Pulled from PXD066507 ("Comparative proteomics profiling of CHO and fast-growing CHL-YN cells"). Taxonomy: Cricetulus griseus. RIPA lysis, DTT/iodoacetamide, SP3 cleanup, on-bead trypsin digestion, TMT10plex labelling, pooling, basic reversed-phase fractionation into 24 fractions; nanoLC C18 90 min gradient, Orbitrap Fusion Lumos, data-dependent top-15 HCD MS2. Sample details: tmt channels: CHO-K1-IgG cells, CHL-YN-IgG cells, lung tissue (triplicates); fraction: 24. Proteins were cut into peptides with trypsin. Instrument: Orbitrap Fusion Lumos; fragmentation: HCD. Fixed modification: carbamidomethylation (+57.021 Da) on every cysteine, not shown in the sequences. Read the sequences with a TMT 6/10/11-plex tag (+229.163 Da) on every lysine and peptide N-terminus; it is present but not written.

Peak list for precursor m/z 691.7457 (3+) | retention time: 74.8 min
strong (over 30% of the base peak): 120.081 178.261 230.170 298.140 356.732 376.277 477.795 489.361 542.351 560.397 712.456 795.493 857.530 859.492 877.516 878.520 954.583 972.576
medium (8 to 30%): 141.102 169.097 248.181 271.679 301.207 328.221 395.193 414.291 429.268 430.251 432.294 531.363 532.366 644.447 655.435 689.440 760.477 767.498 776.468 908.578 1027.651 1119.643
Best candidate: ALQLGM(ox)LFPPAEALK
Confidence: 0.99
Could also be: none found
Modified residues: oxidation on M6 | Molecular formula: C91[13C]8H163N19[15N]2O24S | Error: +2.1 ppm | Share of listed intensity explained: 74% | Backbone bonds with an ion: 14 of 14 | Order not shown by the fragments: none
Assignments:
| m/z | ion |
|---|---|
| 954.583 | y7 |
| 712.456 | b5 |
| 477.795 | y7(2+) |
| 859.492 | b6 |
| 857.530 | y6 |
| 542.351 | b3 |
| 376.277 | y1 |
| 230.170 | cleaved tag |
| 795.493 | b6-CH4SO |
| 120.081 | Imm-F |
| 560.397 | y3 |
| 298.140 | internal PAE |
| 972.576 | b7 |
| 489.361 | y2 |
| 760.477 | y5 |
| 689.440 | y4 |
| 908.578 | b7-CH4SO |
| 655.435 | b4 |
| 429.268 | y6(2+) |
| 169.097 | internal PA |
| 414.291 | b2 |
| 1119.643 | b8 |
| 395.193 | internal PPAE |
| 301.207 | b1 |
| 141.102 | internal PA-CO |